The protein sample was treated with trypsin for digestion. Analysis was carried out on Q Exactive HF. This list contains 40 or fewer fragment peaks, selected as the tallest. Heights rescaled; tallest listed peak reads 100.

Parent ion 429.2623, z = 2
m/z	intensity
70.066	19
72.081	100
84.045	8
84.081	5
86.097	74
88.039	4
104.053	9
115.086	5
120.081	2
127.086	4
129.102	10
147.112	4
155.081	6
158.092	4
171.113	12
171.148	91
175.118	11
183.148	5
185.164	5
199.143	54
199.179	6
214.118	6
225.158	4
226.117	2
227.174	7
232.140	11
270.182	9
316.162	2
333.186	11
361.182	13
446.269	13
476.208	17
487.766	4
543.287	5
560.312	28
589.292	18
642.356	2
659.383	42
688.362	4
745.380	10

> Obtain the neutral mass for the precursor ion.
856.510 Da, obtained as 2 × (m/z − 1.00728).

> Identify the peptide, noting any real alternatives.
VVVNLTGR - 99%

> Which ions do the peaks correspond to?
175.118,y1
232.140,y2
333.186,y3
446.269,y4
560.312,y5
659.383,y6
199.143,b2
158.092,y1-NH3
316.162,y3-NH3
543.287,y5-NH3
642.356,y6-NH3
171.148,a2
214.118,int(VN)
72.081,immonium V
86.097,immonium L/I
Probable co-eluting peptide: IGVLDEGR, charge 2, m/z 429.74; its peaks: b2 171.113, b3 270.182, y3 361.182, y4 476.208, y5 589.292, y6 688.362, y7 745.380